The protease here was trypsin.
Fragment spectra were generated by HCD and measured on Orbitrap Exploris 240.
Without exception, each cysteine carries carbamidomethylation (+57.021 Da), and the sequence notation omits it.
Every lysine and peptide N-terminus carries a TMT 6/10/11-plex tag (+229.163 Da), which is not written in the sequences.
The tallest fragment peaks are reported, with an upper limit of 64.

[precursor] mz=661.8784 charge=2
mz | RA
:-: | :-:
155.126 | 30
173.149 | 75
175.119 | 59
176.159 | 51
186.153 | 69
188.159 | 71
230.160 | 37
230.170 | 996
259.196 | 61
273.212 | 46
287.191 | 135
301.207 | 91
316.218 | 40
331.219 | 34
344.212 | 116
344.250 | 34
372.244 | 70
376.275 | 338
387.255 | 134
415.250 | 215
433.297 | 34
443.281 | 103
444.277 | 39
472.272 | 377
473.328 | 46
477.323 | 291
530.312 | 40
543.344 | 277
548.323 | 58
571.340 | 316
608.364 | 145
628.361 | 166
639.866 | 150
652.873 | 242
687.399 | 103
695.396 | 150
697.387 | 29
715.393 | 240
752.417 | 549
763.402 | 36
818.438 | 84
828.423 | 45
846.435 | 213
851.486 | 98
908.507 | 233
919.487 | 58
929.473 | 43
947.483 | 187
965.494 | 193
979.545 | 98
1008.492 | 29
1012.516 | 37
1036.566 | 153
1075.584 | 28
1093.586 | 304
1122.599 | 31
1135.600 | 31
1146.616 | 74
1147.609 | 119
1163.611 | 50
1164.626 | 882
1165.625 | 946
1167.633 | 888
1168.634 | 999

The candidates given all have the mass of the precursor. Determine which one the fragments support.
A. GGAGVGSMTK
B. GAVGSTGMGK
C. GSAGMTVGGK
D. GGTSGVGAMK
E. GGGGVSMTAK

Which one? A, GGAGVGSMTK. b and y ions matched to peaks: 18 for A, 5 for B, 5 for C, 6 for D and 6 for E.

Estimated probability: 99%
Fragment ions:
  230.170 intact tag
  752.417 y5+
  472.272 b4+
  376.275 y1+
  571.340 b5+
  477.323 y2+
  543.344 a5+
  652.873 precursor-H2O++
  715.393 b7+
  908.507 y7+
  415.250 b3+
  846.435 b8+
  947.483 b9+
  628.361 b6+
  1036.566 y9+
  695.396 y4+
  608.364 y3+
  287.191 b1+
  387.255 a3+
  344.212 b2+
  687.399 a7+
  851.486 y6+
  979.545 y8+
  818.438 a8+
  259.196 a1+
  919.487 a9+
  828.423 b8-H2O+
  929.473 b9-H2O+
  316.218 a2+
  444.277 a4+
  697.387 b7-H2O+